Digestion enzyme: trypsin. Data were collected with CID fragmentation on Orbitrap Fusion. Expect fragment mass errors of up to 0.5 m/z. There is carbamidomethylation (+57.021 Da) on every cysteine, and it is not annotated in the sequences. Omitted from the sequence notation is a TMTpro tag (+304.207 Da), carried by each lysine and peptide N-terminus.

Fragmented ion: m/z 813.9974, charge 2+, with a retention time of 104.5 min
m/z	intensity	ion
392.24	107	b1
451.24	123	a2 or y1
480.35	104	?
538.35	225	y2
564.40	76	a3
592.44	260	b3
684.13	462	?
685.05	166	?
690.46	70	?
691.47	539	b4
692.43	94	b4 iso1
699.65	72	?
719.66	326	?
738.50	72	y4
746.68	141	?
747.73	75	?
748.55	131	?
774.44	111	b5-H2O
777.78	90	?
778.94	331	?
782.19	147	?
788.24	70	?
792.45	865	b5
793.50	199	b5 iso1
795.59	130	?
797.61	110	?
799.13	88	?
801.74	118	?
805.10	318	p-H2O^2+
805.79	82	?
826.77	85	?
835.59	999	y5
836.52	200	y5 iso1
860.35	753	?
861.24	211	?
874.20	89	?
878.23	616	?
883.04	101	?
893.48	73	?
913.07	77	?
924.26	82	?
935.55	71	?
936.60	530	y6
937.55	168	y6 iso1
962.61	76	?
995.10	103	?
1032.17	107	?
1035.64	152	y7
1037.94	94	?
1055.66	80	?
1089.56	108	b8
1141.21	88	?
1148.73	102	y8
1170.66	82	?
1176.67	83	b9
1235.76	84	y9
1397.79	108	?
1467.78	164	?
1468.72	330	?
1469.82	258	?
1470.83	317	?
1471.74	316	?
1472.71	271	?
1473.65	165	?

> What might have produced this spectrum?
  SSLVTPSISK: very strong, 99%

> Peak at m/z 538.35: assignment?
m/z 538.35 is due to y2, that is, the last 2 residues (SK), charge 1+.

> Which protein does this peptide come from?
Zinc finger protein 318 (ZNF318, Q5VUA4), residues 1288 to 1297.